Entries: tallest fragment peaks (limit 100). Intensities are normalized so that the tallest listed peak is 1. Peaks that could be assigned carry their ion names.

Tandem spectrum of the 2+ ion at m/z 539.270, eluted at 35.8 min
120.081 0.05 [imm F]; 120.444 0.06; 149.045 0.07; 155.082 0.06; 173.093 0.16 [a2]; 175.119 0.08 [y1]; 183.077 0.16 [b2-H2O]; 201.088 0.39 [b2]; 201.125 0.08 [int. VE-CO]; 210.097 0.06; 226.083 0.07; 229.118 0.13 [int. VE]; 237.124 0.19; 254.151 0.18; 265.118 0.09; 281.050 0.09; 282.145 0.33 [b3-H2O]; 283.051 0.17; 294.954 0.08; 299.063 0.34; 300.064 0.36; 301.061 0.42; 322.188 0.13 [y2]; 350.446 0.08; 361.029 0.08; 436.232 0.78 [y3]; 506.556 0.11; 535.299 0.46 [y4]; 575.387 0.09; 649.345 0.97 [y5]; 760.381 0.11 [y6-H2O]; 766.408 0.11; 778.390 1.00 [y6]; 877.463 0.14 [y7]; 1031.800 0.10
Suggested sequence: EAVENVNFR
Confidence: 0.99
Formula: C46H72N14O16; Matched intensity: 64%; Bonds covered: 7 of 8; Source protein: Regulatory solute carrier protein family 1 member 1 (RSC1A1, Q92681); Order taken from the database: E1-A2

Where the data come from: Biological source: Homo sapiens. The peptides result from digestion with trypsin. The experiment used HCD for fragmentation.